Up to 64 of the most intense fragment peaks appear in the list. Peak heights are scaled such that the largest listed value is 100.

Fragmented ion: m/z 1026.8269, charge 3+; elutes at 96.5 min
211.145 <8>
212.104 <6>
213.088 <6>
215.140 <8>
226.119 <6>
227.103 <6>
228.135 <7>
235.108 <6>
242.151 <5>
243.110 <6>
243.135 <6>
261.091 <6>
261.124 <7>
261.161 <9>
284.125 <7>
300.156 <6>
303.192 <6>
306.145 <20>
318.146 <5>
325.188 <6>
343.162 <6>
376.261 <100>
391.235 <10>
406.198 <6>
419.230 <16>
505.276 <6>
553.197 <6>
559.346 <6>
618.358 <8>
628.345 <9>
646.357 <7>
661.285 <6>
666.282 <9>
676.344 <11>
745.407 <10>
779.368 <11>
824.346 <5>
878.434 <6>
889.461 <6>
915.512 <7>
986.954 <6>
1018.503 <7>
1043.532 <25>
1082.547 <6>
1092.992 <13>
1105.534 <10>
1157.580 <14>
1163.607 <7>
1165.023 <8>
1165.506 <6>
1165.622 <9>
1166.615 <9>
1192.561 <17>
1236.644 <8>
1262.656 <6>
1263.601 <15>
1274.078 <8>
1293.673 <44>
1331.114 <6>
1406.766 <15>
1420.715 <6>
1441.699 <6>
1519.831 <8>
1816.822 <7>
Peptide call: TGFIIFAGSPDGVMDEFHNPYAYNLFR
Probability: 0.90
Modifications: none; Mass error: +6.7 ppm; Share of listed intensity explained: 21%; Cleavages seen: 10 of 26; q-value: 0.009; Precursor neutral mass: 3077.459 Da; Order taken from the database: T1-F3, F6-A7, G8-S9, P10-D11, G12-V13, M14-E16, F17-H18, P20-R27
Peak labels: b3 at 306.145; a4 at 391.235; b4 at 419.230; y16^2+ at 986.954; y8 at 1043.532; y18^2+ at 1092.992; y9 at 1157.580; y20^2+ at 1165.023; b13 at 1262.656; y22^2+ at 1274.078; y11 at 1441.699; y14 at 1816.822

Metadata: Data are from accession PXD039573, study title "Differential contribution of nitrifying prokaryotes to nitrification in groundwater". Sample conditions: material: groundwater filter biomass (0.2 µm); setting: karstic carbonate rock aquifer groundwater; extract: phenol-chloroform protein extract, in-gel tryptic digest. Peptides were produced with trypsin as the protease. Instrument: Q Exactive HF (fragmentation by HCD).